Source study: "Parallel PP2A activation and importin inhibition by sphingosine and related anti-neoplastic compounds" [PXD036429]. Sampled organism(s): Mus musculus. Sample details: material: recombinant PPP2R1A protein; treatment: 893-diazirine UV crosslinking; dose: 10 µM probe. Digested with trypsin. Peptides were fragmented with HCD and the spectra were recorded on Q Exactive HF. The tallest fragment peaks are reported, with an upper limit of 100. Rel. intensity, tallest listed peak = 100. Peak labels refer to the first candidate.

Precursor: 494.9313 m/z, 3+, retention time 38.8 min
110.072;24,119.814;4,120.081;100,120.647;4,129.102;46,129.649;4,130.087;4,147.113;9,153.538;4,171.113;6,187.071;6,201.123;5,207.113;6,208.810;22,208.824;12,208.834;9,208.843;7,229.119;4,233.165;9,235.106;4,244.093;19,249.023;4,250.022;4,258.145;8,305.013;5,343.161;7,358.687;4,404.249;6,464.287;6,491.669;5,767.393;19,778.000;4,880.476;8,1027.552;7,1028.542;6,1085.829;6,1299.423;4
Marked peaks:
y(1)+ 147.113
y(3)+ 404.249
y(6)+ 767.393
y(7)+ 880.476
y(8)+ 1027.552
b(2)+ 171.113
y(1)-H2O+ 129.102
y(1)-NH3+ 130.087
y(2)-H2O+ 258.145
int GE 187.071
int EV-CO 201.123
int EV 229.119
int GGE 244.093
int GGEV 343.161
imm. F 120.081
Leading candidate: IGGEVFIDFTKEK (confident)
Mods: none | Elemental formula: C69H107N15O21 | Precursor mass error: -3.0 ppm | Share of listed intensity explained: 62% | Bond coverage: 6 of 12 | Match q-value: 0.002 | Protein match: Alcohol dehydrogenase 1 (ADH1, P00330) | Location: 214-226 | Precursor neutral mass: 1481.772 Da | Specificity: one end was not made by the enzyme | Residues the ladder does not order: I1-G2, G3-V5, D8-T10, K11-E12